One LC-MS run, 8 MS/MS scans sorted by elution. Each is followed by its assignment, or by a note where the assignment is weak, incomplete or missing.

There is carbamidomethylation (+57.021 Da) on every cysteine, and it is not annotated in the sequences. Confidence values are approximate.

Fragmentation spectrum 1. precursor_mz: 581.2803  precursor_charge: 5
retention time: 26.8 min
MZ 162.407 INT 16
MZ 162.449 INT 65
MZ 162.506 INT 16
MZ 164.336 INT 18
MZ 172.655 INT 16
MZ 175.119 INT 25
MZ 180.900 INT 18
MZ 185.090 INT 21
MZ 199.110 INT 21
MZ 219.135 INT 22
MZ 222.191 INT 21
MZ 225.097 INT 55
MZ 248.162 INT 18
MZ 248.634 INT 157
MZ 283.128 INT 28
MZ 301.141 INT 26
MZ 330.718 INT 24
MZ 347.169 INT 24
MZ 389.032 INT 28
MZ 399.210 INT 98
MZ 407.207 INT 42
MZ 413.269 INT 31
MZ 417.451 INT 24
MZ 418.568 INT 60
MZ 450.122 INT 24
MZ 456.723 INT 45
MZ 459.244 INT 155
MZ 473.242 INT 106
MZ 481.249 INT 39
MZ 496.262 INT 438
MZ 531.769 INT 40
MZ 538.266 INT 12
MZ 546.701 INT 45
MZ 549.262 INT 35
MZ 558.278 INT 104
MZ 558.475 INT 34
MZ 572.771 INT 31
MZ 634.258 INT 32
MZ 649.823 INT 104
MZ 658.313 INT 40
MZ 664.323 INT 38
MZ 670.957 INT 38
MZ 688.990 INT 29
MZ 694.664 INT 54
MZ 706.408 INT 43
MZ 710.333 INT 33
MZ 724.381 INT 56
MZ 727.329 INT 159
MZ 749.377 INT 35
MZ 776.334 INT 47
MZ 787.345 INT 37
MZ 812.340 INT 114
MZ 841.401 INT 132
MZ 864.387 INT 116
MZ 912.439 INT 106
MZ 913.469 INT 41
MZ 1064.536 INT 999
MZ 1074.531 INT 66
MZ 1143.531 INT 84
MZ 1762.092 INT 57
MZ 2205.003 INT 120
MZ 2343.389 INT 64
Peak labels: 175.119 (y1); 399.210 (y3); 496.262 (y4); 248.634 (y4(2+)); 706.408 (y6); 664.323 (y18(3+)); 558.278 (y25(5+)); 841.401 (b7); 912.439 (b8); 456.723 (b8(2+)); 225.097 (a2); 558.475 (y25(5+)+i)
Leading candidate: DHRPPTHAPPTSPTLSHEAS[+79.9663]PLPHSR 35% / DHRPPTHAPPTS[+79.9663]PTLSHEASPLPHSR 10% / DHRPPTHAPPTSPTLS[+79.9663]HEASPLPHSR 5%

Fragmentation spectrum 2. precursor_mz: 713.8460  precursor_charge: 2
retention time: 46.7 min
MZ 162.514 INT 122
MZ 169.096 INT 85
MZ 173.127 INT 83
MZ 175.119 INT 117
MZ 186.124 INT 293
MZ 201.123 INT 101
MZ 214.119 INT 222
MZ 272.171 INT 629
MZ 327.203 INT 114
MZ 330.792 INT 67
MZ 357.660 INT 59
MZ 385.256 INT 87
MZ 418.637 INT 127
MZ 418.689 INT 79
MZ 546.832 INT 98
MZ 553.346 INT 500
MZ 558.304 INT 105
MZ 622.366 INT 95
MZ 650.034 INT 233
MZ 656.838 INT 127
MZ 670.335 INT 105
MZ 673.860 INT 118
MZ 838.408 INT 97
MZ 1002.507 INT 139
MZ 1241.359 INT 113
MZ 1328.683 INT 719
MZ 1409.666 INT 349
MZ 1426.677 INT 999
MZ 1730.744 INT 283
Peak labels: 175.119 (y1); 272.171 (y2); 385.256 (y3); 553.346 (y5); 214.119 (b2); 327.203 (b3); 622.366 (y6-H3PO4); 1002.507 (y9-H3PO4); 558.304 (y10-H3PO4(2+)); 186.124 (a2); 1426.677 (prec)
Leading candidate: NVLENHS[+79.9663]PALPR 50% / NVLENHS[+79.9663]PAIPR 50%

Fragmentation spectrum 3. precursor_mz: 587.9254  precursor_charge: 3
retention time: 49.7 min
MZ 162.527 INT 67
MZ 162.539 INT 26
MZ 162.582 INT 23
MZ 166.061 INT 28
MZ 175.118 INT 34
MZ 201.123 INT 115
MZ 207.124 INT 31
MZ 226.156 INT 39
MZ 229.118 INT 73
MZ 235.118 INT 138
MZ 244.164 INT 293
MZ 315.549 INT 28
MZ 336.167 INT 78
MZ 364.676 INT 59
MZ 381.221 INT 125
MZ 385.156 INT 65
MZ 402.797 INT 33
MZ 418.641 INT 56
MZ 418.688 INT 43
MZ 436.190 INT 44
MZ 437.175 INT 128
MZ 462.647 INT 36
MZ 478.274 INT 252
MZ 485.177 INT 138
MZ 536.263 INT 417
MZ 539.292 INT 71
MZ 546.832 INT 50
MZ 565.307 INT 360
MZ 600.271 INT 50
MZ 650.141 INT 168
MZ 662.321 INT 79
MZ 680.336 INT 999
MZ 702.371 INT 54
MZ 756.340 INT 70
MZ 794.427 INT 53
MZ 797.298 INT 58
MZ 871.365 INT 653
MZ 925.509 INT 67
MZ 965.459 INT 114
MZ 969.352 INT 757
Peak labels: 244.164 (y2); 381.221 (y3); 478.274 (y4); 565.307 (y5); 680.336 (y6); 965.459 (y9); 797.298 (b5); 969.352 (b7); 485.177 (b7(2+)); 226.156 (y2-H2O); 662.321 (y6-H2O); 536.263 (b4-H3PO4); 756.340 (b6-H3PO4); 871.365 (b7-H3PO4); 436.190 (b7-H3PO4(2+)); 201.123 (int(DL-CO)); 207.124 (int(PH-CO)); 229.118 (int(DL)); 235.118 (int(PH)); 437.175 (int(DSPH))
Leading candidate: YRS[+79.9663]FYGDLDSPHPK 99%
PTMs: phosphorylation on S3
Bonds covered: 7 of 13

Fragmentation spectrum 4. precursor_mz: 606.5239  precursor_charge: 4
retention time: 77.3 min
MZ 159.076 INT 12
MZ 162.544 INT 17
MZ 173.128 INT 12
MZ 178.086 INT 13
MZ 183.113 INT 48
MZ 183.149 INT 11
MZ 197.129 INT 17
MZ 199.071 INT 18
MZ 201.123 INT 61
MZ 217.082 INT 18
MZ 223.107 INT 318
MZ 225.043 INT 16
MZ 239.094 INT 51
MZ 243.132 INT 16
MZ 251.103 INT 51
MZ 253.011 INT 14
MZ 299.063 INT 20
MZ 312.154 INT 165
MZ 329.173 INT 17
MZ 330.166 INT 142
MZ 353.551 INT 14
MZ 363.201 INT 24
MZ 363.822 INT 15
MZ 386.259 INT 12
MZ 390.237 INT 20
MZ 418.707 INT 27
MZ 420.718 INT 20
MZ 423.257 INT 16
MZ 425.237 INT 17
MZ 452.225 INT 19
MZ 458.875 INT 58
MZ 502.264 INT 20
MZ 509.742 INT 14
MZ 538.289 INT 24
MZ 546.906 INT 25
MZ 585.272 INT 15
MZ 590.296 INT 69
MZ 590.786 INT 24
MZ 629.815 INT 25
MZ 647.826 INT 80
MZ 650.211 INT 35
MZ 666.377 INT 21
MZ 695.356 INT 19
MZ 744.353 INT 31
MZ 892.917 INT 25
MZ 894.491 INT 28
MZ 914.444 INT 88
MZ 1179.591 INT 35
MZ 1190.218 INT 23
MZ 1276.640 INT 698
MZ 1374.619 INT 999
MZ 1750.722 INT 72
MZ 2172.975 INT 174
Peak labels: 423.257 (y3); 538.289 (y4); 666.377 (y5); 390.237 (y6(2+)); 894.491 (y7); 585.272 (y9(2+)); 892.917 (y14(2+)); 2172.975 (y18); 251.103 (b2); 223.107 (a2)
Leading candidate: SYDATTHFETTCDDIKDIYK 90%
PTMs: only the fixed ones
Bonds covered: 8 of 19

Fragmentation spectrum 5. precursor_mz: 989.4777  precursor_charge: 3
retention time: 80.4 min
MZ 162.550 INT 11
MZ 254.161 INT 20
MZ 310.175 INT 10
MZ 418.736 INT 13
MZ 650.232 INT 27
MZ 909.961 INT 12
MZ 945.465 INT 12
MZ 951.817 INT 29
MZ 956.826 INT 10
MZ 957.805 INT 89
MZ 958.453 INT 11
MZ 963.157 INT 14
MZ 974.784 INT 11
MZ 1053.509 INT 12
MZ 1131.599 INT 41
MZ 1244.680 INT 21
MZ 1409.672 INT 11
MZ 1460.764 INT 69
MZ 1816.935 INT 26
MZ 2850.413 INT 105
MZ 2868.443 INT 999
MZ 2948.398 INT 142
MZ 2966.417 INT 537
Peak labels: 310.175 (y2); 254.161 (b2); 1131.599 (b10-H3PO4); 1244.680 (b11-H3PO4); 1460.764 (b13-H3PO4); 1816.935 (b16-H3PO4); 956.826 (prec-H3PO4(3+)); 2966.417 (prec)
Leading candidate: RPTVESHRVS[+79.9663]ITDLQDCVQLNQYK 30% / RPTVES[+79.9663]HRVSITDLQDCVQLNQYK 25% / RPT[+79.9663]VESHRVSITDLQDCVQLNQYK 25% / RPTVESHRVSIT[+79.9663]DLQDCVQLNQYK 5%

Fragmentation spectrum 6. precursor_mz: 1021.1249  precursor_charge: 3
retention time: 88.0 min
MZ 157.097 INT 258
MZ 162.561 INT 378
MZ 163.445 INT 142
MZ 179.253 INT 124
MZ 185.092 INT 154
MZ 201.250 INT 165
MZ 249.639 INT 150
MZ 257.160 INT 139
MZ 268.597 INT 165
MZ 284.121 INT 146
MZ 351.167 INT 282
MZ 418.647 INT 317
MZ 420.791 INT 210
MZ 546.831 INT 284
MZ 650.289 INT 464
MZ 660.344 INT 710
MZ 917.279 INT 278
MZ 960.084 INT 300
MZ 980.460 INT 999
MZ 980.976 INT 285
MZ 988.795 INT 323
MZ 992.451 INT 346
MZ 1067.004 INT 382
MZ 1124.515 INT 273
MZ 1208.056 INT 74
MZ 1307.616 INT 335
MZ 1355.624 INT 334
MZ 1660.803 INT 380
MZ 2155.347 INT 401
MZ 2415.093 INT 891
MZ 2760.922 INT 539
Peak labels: 660.344 (y12(2+)); 1660.803 (y15); 980.460 (y18(2+)); 2415.093 (y23); 1208.056 (y23(2+)); 185.092 (b2); 351.167 (b4-H3PO4); 157.097 (a2); 284.121 (int(PAD))
Leading candidate: SPPS[+79.9663]PTPADTAPAMPEDNRPSSWASVTSK 50% / SPPSPT[+79.9663]PADTAPAMPEDNRPSSWASVTSK 5%

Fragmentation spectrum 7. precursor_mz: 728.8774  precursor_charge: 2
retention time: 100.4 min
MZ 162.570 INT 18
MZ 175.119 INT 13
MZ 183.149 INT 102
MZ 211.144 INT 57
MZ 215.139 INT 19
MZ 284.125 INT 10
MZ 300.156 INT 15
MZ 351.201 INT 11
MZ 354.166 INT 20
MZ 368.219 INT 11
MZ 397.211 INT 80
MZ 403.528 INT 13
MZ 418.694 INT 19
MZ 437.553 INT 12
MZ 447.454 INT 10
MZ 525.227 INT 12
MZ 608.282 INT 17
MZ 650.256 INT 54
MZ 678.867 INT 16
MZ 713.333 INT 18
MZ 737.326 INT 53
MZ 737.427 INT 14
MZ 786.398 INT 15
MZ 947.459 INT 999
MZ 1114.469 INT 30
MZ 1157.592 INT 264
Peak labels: 175.119 (y1); 608.282 (y5); 737.326 (y6); 947.459 (y8); 1157.592 (y10); 300.156 (b3); 397.211 (b4); 183.149 (int(LP-CO)); 211.144 (int(LP))
Leading candidate: ADLPIPLEQSMSR 99%
PTMs: none
Bonds covered: 6 of 12

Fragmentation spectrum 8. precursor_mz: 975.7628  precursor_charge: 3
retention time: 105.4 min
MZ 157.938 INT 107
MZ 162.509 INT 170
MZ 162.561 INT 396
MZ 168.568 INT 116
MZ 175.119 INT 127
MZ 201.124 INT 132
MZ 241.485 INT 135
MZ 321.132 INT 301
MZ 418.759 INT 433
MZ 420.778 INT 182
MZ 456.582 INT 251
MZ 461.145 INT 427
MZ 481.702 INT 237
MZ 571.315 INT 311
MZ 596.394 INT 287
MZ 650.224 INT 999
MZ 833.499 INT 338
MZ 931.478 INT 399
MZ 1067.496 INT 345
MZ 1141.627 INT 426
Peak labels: 175.119 (y1); 596.394 (y5); 931.478 (y8); 1141.627 (y10); 571.315 (y10(2+)); 461.145 (b4); 833.499 (y8-H3PO4)
Leading candidate: NCGEIFCNACSDNELPLPAS[+79.9663]PKPVR 60%

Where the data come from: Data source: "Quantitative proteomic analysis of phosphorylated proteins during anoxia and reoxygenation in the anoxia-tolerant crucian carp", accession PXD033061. Biological source: Carassius carassius. The study asks how protein phosphorylation in the brain and liver of the anoxia-tolerant crucian carp changes during anoxia and reoxygenation. Fish were kept 5 days in normoxia, 5 days in anoxia, or 5 days in anoxia followed by 1 day of reoxygenation, and phosphopeptides were quantified label-free. This deposit holds only brain runs. Conditions of this sample: material: brain; extract: phosphopeptides (TiO2 enrichment). The digesting enzyme was trypsin. The data come from Q Exactive.